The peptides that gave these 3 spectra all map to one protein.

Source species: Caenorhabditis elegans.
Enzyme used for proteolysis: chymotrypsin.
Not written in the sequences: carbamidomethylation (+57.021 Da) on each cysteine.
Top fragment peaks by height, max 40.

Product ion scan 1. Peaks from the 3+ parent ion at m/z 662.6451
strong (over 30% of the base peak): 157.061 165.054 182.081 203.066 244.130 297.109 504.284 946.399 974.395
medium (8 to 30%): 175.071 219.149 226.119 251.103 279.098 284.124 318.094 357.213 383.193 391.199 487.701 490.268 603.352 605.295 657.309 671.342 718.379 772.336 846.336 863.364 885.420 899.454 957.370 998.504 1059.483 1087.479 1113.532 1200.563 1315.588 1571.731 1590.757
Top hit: SDDNSRNGQILDKFVDY, 0.99
Peak labels: 175.071 a(2), 182.081 y(1), 203.066 b(2), 244.130 int(DK), 279.098 y(2)-H2O, 297.109 y(2), 318.094 b(3), 357.213 int(LDK), 391.199 int(DKF), 487.701 b(9)(2+), 490.268 int(DKFV), 504.284 int(LDKF), 671.342 y(5), 846.336 b(8), 899.454 y(7), 946.399 a(9), 957.370 b(9)-NH3, 974.395 b(9), 1059.483 a(10), 1087.479 b(10), 1200.563 b(11), 1315.588 b(12), 1590.757 b(14)

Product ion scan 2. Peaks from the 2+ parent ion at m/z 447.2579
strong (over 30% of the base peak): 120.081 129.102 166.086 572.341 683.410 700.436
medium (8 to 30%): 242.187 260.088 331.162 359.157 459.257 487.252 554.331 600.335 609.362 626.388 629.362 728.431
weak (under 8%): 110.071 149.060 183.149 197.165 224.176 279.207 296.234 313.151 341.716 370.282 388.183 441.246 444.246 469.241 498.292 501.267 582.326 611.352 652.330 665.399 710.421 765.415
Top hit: KLKSDGVF, 0.99
Peak labels: 120.081 imm(F), 166.086 y(1), 224.176 b(2)-H2O, 242.187 b(2), 260.088 int(SDG), 313.151 int(KSD-H2O), 331.162 int(KSD), 359.157 int(SDGV), 370.282 b(3), 388.183 int(KSDG), 444.246 int(LKSD), 554.331 b(5)-H2O, 572.341 b(5), 611.352 b(6)-H2O, 629.362 b(6), 652.330 y(6), 700.436 a(7), 710.421 b(7)-H2O, 728.431 b(7), 765.415 y(7)

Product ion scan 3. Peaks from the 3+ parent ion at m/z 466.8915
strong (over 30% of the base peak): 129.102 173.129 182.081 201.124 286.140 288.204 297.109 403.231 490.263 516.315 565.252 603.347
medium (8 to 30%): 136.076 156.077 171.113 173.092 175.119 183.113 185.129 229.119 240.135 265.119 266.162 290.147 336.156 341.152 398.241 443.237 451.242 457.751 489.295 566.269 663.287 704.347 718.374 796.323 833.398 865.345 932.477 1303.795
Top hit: HKQGDDDSIDRL, 0.99
Peak labels: 173.129 int(SI-CO), 183.113 int(SI-H2O), 201.124 int(SI), 229.119 int(ID), 266.162 b(2), 288.204 y(2), 341.152 b(6)(2+), 403.231 y(3), 451.242 b(4), 516.315 y(4), 566.269 b(5), 603.347 y(5), 663.287 b(6)-H2O, 718.374 y(6), 796.323 b(7), 833.398 y(7), 865.345 b(8)-H2O

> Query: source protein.
Innexin (inx-13, O44887).

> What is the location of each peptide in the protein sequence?
HKQGDDDSIDRL (12-23), SDDNSRNGQILDKFVDY (317-333), KLKSDGVF (334-341).

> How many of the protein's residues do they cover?
They account for 37 of the protein's 385 residues (10%).